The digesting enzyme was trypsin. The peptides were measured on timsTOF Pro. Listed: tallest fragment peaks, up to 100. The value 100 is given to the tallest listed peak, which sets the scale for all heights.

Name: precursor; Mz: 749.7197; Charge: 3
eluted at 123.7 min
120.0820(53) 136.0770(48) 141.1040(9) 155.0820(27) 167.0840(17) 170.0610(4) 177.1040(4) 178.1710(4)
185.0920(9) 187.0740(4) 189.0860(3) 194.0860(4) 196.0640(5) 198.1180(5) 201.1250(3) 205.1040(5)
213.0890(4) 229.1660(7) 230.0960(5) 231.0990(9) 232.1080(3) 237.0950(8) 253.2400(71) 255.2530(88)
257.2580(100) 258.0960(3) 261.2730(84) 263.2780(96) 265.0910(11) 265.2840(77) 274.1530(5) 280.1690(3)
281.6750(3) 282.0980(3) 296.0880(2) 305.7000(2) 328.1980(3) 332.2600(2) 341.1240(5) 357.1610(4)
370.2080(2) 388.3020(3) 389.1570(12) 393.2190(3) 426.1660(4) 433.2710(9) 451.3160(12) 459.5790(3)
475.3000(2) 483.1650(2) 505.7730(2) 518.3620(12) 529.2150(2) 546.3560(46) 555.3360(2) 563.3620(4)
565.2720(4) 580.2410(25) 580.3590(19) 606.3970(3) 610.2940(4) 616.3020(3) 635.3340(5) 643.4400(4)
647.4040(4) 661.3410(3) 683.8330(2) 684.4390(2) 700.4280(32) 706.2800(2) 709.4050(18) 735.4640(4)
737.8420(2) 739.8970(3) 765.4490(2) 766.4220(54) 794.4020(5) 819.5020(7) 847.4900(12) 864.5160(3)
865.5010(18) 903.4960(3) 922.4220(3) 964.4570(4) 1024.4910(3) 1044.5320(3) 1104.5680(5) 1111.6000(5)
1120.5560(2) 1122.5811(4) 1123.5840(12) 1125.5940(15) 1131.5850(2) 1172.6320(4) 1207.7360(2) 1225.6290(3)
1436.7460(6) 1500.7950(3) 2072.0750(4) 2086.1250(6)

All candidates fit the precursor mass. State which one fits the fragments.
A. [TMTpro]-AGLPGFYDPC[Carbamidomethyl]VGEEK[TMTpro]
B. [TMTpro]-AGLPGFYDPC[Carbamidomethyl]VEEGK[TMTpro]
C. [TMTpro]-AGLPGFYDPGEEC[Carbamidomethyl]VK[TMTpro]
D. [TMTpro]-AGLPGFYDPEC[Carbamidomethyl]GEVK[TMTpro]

It is A, [TMTpro]-AGLPGFYDPC[Carbamidomethyl]VGEEK[TMTpro]. How many b and y ions match? 11 for A, 9 for B, 7 for C and 7 for D.

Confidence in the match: very likely, 90%
Marked peaks: 120.08 [imm(F)], 136.08 [imm(Y)], 281.68 [y2-H2O++], 426.17 [int(FYD)], 433.27 [b2], 451.32 [y1], 518.36 [a3], 546.36 [b3], 580.24 [int(PGFYD)], 580.36 [y2], 610.29 [y8-H2O++], 700.43 [b5], 709.41 [y3], 766.42 [y4], 819.50 [a6], 847.49 [b6], 865.50 [y5], 1104.57 [y7-H2O], 1122.58 [y7], 1125.59 [b8]